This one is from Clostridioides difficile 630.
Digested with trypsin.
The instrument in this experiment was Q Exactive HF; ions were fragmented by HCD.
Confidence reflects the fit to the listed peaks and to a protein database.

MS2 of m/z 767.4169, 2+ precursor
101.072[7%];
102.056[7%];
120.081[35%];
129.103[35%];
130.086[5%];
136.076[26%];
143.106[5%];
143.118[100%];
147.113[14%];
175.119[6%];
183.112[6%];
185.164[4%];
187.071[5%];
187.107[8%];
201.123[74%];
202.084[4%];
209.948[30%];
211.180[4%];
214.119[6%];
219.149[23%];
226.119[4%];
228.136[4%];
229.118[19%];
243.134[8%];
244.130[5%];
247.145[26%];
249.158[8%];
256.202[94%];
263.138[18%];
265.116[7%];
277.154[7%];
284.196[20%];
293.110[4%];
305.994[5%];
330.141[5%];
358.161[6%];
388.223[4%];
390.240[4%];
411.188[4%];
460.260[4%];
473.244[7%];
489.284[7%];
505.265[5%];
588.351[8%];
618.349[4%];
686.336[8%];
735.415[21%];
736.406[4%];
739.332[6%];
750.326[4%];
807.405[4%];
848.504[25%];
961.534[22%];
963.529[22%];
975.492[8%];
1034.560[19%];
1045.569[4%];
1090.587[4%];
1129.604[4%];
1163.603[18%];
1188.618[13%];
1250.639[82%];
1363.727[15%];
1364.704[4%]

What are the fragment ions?
175.119 -> y1 | 388.223 -> y3 | 489.284 -> y4 | 588.351 -> y5 | 735.415 -> y6 | 848.504 -> y7 | 963.529 -> y8 | 1034.560 -> y9 | 1163.603 -> y10 | 1250.639 -> y11 | 1363.727 -> y12 | 284.196 -> b2 | 686.336 -> b6 | 1045.569 -> b9 | 143.118 -> a1 | 256.202 -> a2 | 183.112 -> LS-H2O internal | 187.071 -> AD internal | 201.123 -> LS internal | 214.119 -> NV internal | 219.149 -> FV-CO internal | 229.118 -> DI internal | 247.145 -> FV internal | 102.056 -> E immonium | 120.081 -> F immonium

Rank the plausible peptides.
  [Carbamidomethyl]-LLSEADIFVTNVR (0.85)

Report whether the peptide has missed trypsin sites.
None.

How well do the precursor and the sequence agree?
The m/z calculates to 767.4172, so the error is -0.4 ppm.

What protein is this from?
(R)-2-hydroxy-4-methylpentanoate CoA-transferase (hadA, Q5U921), residues 87 to 99.

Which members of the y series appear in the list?
y1, y3, y4, y5, y6, y7, y8, y9, y10, y11 and y12.